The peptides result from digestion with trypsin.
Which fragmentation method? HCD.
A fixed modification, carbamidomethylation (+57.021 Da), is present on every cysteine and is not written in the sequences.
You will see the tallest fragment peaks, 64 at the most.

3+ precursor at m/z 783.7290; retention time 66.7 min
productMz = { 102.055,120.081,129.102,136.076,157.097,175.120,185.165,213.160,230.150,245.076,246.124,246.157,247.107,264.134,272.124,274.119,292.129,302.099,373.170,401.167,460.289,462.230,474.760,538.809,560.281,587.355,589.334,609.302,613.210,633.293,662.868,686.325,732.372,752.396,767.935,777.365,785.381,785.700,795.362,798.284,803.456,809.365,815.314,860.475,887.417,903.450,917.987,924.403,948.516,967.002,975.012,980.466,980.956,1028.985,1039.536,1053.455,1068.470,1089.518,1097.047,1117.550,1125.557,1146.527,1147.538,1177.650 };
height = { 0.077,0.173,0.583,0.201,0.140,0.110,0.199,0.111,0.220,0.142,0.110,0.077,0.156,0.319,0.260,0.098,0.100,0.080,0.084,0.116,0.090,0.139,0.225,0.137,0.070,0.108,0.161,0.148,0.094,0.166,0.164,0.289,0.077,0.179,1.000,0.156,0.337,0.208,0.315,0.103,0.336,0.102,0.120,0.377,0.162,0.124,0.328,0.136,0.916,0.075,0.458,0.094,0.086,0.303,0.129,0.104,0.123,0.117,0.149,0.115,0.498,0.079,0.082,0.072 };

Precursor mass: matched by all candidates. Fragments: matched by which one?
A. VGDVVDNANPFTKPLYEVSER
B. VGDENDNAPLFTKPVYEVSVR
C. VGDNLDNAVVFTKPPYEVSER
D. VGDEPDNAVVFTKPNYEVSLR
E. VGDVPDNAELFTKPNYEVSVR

VGDENDNAPLFTKPVYEVSVR, labeled B. Matched b and y ion counts: 6 for A, 21 for B, 6 for C, 8 for D and 9 for E.

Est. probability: 99%
Annotated peaks: 175.120 -> y1 +R | 460.289 -> y4 +VSV | 589.334 -> y5 +E | 752.396 -> y6 +Y | 948.516 -> y8 +PV | 474.760 -> y8++ | 538.809 -> y9++ +K | 1177.650 -> y10 +T | 662.868 -> y11++ +F | 767.935 -> y13++ +PL | 803.456 -> y14++ +A | 860.475 -> y15++ +N | 917.987 -> y16++ +D | 975.012 -> y17++ +N | 1039.536 -> y18++ +E | 1097.047 -> y19++ +D | 1125.557 -> y20++ +G | 157.097 -> b2 +VG | 272.124 -> b3 +D | 401.167 -> b4 +E | 815.314 -> b8 | 613.210 -> b6-NH3 | 798.284 -> b8-NH3 | 129.102 -> a2 | 373.170 -> a4 | 230.150 -> internal TK | 245.076 -> internal DE | 302.099 -> internal GDE | 587.355 -> internal PLFTK | 102.055 -> imm E | 120.081 -> imm F | 136.076 -> imm Y
Likely co-fragmented peptide: AFVHWYVGEGM[+15.9949]EEGEFSEAR [z=3] - 246.157 -> y2 | 462.230 -> y4 | 609.302 -> y5 | 795.362 -> y7 | 903.450 -> b7 | 924.403 -> y8 | 1053.455 -> y9 | 1089.518 -> b9